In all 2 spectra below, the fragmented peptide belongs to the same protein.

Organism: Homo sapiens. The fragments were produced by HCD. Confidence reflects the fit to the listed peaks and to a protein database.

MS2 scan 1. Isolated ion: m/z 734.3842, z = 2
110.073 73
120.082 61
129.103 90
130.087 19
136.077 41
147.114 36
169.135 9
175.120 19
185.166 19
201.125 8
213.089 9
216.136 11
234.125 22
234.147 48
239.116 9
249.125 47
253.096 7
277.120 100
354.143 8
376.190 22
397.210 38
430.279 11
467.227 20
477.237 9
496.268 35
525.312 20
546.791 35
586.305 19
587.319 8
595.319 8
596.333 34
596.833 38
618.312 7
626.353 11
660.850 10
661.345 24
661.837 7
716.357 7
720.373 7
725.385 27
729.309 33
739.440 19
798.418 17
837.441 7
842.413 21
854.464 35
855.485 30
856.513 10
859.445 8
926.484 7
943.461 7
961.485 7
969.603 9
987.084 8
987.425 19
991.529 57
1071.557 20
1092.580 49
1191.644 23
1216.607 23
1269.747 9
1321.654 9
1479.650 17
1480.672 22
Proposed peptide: FEVTHDITKYSK, probability 99%
Fragment ions: 147.114 (y1) | 234.147 (y2) | 397.210 (y3) | 525.312 (y4) | 626.353 (y5) | 739.440 (y6) | 854.464 (y7) | 991.529 (y8) | 496.268 (y8^2) | 1092.580 (y9) | 546.791 (y9^2) | 1191.644 (y10) | 596.333 (y10^2) | 660.850 (y11^2) | 277.120 (b2) | 376.190 (b3) | 477.237 (b4) | 842.413 (b7) | 943.461 (b8) | 1071.557 (b9) | 1321.654 (b11) | 129.103 (y1-H2O) | 130.087 (y1-NH3) | 216.136 (y2-H2O) | 837.441 (y7-NH3) | 587.319 (y10-H2O^2) | 1216.607 (b10-H2O) | 249.125 (a2) | 725.385 (prec-H2O^2) | 201.125 (internal VT) | 239.116 (internal TH) | 253.096 (internal HD) | 354.143 (internal THD) | 467.227 (internal EVTH) | 110.073 (imm H) | 120.082 (imm F) | 136.077 (imm Y) | 596.833 (y10^2+i)

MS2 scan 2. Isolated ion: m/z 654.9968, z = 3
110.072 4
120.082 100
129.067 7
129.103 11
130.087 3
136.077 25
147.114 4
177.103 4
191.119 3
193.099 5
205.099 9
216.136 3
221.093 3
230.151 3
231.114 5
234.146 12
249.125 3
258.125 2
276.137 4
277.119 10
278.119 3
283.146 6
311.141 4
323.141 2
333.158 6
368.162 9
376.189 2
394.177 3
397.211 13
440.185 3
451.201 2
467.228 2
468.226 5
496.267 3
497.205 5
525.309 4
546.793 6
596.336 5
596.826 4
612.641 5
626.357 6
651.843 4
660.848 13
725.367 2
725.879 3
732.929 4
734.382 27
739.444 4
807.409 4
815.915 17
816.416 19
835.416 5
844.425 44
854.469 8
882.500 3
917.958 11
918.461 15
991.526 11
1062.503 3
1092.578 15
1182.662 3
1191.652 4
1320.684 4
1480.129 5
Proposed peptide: GAFGYFEVTHDITKYSK, probability 99%
Fragment ions: 147.114 (y1) | 234.146 (y2) | 397.211 (y3) | 525.309 (y4) | 626.357 (y5) | 739.444 (y6) | 854.469 (y7) | 991.526 (y8) | 496.267 (y8^2) | 1092.578 (y9) | 546.793 (y9^2) | 1191.652 (y10) | 1320.684 (y11) | 660.848 (y11^2) | 734.382 (y12^2) | 815.915 (y13^2) | 844.425 (y14^2) | 917.958 (y15^2) | 129.067 (b2) | 276.137 (b3) | 333.158 (b4) | 129.103 (y1-H2O) | 130.087 (y1-NH3) | 216.136 (y2-H2O) | 651.843 (y11-H2O^2) | 807.409 (y13-NH3^2) | 835.416 (y14-H2O^2) | 258.125 (b3-H2O) | 177.103 (internal FG-CO) | 193.099 (internal GY-CO) | 205.099 (internal FG) | 221.093 (internal GY) | 230.151 (internal TK) | 249.125 (internal FE-CO) | 277.119 (internal FE) | 283.146 (internal YF-CO) | 311.141 (internal YF) | 368.162 (internal FGY) | 376.189 (internal FEV) | 440.185 (internal YFE) | 467.228 (internal EVTH) | 497.205 (internal GYFE) | 110.072 (imm H) | 120.082 (imm F) | 136.077 (imm Y) | 816.416 (y13^2+i) | 918.461 (y15^2+i)

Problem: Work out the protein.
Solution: Catalase (CAT, P04040).

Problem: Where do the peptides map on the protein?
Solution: GAFGYFEVTHDITKYSK (80-96), FEVTHDITKYSK (85-96).

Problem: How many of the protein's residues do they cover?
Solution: Covered: 17 of 527 residues = 3%.